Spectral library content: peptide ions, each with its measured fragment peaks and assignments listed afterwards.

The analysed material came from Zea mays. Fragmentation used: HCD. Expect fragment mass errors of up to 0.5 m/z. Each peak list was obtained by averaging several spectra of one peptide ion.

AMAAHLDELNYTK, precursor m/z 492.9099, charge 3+
147.2	295	y1
175.1	999	a2
181.2	67	?
192.2	80	?
201.2	96	?
249.2	57	?
262.1	206	?
282.3	36	?
358.3	96	?
366.2	146	?
372.3	119	?
383.3	88	?
393.3	150	y3-H2O
411.3	260	y3
418.4	36	?
437.4	69	?
485.1	60	?
495.3	72	?
496.4	58	?
508.4	195	y4-NH3
525.4	241	y4
567.0	864	y9++
602.5	192	y10++
607.5	71	?
608.4	75	?
637.8	494	y11++
639.4	99	?
651.5	159	?
703.5	235	y12++
725.5	331	?
739.5	473	?
742.5	97	?
750.4	141	y6-NH3
764.6	43	?
767.5	183	y6
768.4	119	?
793.5	36	?
821.5	217	?
864.5	243	?
882.5	659	y7
885.6	135	?
886.6	186	?
995.6	663	y8
996.5	218	y8 13C
1027.6	84	?
Reliability: almost certain